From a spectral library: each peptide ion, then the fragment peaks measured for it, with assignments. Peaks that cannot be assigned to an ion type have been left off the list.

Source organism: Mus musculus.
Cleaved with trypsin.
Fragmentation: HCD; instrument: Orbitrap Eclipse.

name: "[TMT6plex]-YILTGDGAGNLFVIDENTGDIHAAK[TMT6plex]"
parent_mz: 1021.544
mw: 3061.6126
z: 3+
Mz: [110.071,120.081,209.103,230.077,230.170,274.103,328.208,365.238,376.276,393.233,433.263,447.313,478.322,506.317,518.350,619.401,655.409,720.449,768.493,777.471,892.497,940.541,949.518,1077.576,1078.580,1191.620,1304.703,1305.706]
rel: [320,294,99,79,999,128,103,139,527,591,134,604,133,579,709,638,440,372,207,110,411,95,350,237,240,454,115,138]
ann: ["imm. H","imm. F","internal HA","internal GDG","whole tag","internal TGD","y4(2+)","a1","y1","b1","y6-H2O(2+)","y2","a2","b2","y3","b3","y4","b4","y5","b5","b6","y7","b7","b9","b9 13C","b10","b11","b11 13C"]
Confidence in the match: confident

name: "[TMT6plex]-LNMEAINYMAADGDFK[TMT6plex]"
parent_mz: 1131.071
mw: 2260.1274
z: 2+
Mz: [120.081,136.076,230.170,315.259,343.254,376.275,429.302,457.297,523.344,560.341,588.337,689.384,695.392,717.380,760.422,788.416,901.500,1015.542]
rel: [54,50,999,108,130,617,47,186,193,58,69,61,104,240,51,175,53,56]
ann: ["imm. F","imm. Y","whole tag","a1","b1","y1","a2","b2","y2","a3","b3","a4","y4","b4","a5","b5","b6","b7"]
Confidence in the match: confident